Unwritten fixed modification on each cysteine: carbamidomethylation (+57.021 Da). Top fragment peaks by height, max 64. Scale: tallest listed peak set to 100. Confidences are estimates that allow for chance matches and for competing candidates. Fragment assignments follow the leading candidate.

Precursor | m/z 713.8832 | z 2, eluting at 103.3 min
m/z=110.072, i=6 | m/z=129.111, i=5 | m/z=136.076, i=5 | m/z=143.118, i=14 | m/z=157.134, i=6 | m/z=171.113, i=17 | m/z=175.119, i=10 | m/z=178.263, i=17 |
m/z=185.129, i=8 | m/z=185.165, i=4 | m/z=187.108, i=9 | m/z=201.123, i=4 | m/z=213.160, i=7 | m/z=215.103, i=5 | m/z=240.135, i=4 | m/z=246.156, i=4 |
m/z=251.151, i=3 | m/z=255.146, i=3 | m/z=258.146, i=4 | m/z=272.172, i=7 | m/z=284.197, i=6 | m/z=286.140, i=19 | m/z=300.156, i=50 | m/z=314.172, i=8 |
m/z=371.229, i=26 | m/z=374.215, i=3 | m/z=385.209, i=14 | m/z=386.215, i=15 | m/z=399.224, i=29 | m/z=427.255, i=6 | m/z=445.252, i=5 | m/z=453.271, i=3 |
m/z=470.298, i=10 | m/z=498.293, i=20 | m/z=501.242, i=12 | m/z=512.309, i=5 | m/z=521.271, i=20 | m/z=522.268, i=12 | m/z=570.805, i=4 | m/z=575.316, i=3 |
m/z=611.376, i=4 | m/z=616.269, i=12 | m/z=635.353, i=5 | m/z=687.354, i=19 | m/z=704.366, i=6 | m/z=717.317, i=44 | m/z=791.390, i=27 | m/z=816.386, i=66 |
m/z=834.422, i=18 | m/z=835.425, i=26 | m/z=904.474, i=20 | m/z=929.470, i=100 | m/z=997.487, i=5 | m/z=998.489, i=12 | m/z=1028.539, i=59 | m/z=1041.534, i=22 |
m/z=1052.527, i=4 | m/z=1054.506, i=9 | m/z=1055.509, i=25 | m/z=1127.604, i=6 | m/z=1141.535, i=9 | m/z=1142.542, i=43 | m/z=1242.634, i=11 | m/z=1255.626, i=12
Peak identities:
157.134	a2+
175.119	y1+
185.129	b2+
185.165	int. VI-CO
187.108	int. DV-CO
201.123	int. VT
213.160	int. VI
215.103	int. DV
255.146	y2-NH3+
272.172	y2+
286.140	int. ADV
300.156	b3+
314.172	int. DVV
385.209	int. ADVV
386.215	y3+
399.224	b4+
427.255	int. DVVI
470.298	a5+
498.293	b5+
501.242	y4+
611.376	b6+
616.269	y5+
717.317	y6+
816.386	y7+
929.470	y8+
1028.539	y9+
1127.604	y10+
1242.634	y11+
Peptide: LADVVIVTDDNPR
Chance of being right: 0.99
Formula: C61H103N17O22 | Calculated mass: 1425.7464 Da | Intensity explained: 56% | Cleavages seen: 11 of 12 | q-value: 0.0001 | Protein's organism: Rhizobium etli | Observed mass: 1425.752 Da
Likely interfering peptide: AVLSGYFGNAAQAR (2+), giving b2+ 171.113, y2+ 246.156, b3+ 284.197, b4+ 371.229, y3+ 374.215, y4+ 445.252, y7+ 687.354, y8+ 834.422, y9+ 997.487, y10+ 1054.506, y11+ 1141.535

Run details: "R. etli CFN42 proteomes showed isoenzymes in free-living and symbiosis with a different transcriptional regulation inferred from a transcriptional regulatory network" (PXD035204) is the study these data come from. The sample was sourced from Rhizobium etli CFN 42. Comparative proteomics of Rhizobium etli CFN42 grown free-living for 6 h in ammonium-succinate minimal medium versus bacteroids isolated from Phaseolus vulgaris nodules at 18 days post-inoculation. Protein profiles were used to identify condition-specific isoenzymes and to infer transcriptional regulatory networks for each state. Cells lysed in urea/CHAPS, reduced, alkylated with IAA, ethanol-precipitated, lysines chemically acetylated, trypsin-digested, SDC removed; nano-LC-MS/MS on Orbitrap, MaxQuant label-free identification. Recorded for this sample: strain: CFN42; material: free-living cells; setting: free-living culture; time: 6 h growth; medium: minimal medium with ammonium chloride and succinate. Proteolysis was carried out with trypsin. Spectra were recorded on LTQ using HCD fragmentation.